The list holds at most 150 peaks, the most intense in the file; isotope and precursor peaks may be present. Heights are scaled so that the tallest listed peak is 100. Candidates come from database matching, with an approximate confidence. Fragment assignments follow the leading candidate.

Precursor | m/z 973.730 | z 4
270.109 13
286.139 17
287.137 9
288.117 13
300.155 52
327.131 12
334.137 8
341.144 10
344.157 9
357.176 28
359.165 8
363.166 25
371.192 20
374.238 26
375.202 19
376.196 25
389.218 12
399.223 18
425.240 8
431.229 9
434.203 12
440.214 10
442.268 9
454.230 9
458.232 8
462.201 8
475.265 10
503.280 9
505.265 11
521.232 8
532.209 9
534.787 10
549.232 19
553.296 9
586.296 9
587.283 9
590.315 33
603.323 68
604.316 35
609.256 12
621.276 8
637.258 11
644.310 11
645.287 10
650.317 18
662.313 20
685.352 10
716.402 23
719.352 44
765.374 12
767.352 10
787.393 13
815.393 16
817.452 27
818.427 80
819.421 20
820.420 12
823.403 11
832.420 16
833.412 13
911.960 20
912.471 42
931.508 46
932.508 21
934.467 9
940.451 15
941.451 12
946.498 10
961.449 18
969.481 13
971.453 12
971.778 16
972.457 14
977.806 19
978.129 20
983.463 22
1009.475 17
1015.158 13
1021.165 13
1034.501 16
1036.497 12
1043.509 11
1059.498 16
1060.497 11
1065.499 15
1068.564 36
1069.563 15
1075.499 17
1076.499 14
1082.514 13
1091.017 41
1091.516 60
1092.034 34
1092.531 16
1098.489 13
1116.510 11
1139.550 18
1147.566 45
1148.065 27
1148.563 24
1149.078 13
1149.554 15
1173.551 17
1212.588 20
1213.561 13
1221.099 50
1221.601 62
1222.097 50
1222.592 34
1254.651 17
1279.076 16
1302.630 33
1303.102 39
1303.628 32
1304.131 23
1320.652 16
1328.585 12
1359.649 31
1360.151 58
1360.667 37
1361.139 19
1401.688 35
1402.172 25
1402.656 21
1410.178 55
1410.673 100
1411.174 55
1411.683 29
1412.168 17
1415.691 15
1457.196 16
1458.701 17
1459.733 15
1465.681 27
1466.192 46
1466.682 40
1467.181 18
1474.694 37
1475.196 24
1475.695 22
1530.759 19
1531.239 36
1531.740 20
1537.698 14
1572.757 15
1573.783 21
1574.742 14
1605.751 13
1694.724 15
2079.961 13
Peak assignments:
| m/z | ion |
|---|---|
| 270.109 | internal-DAT-H2O |
| 287.137 | internal-ATN |
| 288.117 | internal-DAT |
| 300.155 | internal-ALD |
| 344.157 | internal-QTN |
| 357.176 | internal-INE |
| 363.166 | internal-TNF |
| 371.192 | internal-ALDA |
| 374.238 | y3 |
| 375.202 | internal-NFL |
| 389.218 | internal-FLQ |
| 399.223 | b4 |
| 434.203 | internal-ATNF |
| 503.280 | y4 |
| 534.787 | y9^2+ |
| 553.296 | b6-H2O |
| 590.315 | y5 |
| 685.352 | b7 |
| 719.352 | y6 |
| 765.374 | y19^3+ |
| 815.393 | b8-NH3 |
| 818.427 | y7 |
| 832.420 | b8 |
| 911.960 | y15^2+ |
| 931.508 | y8 |
| 932.508 | y8 isotope |
| 940.451 | y23^3+ |
| 969.481 | y16^2+ |
| 1068.564 | y9 |
| 1069.563 | y9 isotope |
| 1082.514 | y18-NH3^2+ |
| 1091.017 | y18^2+ |
| 1091.516 | y18^2+ isotope |
| 1147.566 | y19^2+ |
| 1148.065 | y19^2+ isotope |
| 1148.563 | y19^2+ 2nd isotope |
| 1173.551 | b30^3+ |
| 1212.588 | y20-NH3^2+ |
| 1221.099 | y20^2+ |
| 1221.601 | y20^2+ isotope |
| 1222.097 | y20^2+ 2nd isotope |
| 1222.592 | y20^2+ 3rd isotope |
| 1254.651 | y10 |
| 1302.630 | y21^2+ |
| 1359.649 | y22^2+ |
| 1360.151 | y22^2+ isotope |
| 1401.688 | y11 |
| 1410.178 | y23^2+ |
| 1410.673 | y23^2+ isotope |
| 1411.174 | y23^2+ 2nd isotope |
| 1411.683 | y23^2+ 3rd isotope |
| 1465.681 | y24-NH3^2+ |
| 1466.192 | y24-NH3^2+ isotope |
| 1466.682 | y24-NH3^2+ 2nd isotope |
| 1467.181 | y24-NH3^2+ 3rd isotope |
| 1530.759 | y25^2+ |
| 1572.757 | y13 |
Best match: VALDATNFLQTNYFINEDHLNGFWHIVESEINK
P(correct): 0.99
PTMs: none; Elemental formula: C178H259N45O54; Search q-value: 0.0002; From protein: Apolipophorins (apolpp, Q9V496); Residues: 2401-2433; Taxon: Drosophila melanogaster; Neutral mass: 3890.891 Da; Order not fixed by the main ion series: V1-D4, A5-N7, L9-Q10, N16-E17, H19-L20, N21-G22, I31-K33

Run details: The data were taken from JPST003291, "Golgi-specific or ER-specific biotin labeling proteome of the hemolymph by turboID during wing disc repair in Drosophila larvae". Source species: Drosophila melanogaster. Experimental condition: material: larval hemolymph; genotype: fat body Mgat2-V5-TurboID (Golgi-targeted); treatment: wing disc ablation. Protease used: trypsin. MS instrument: Q Exactive | fragmentation: HCD.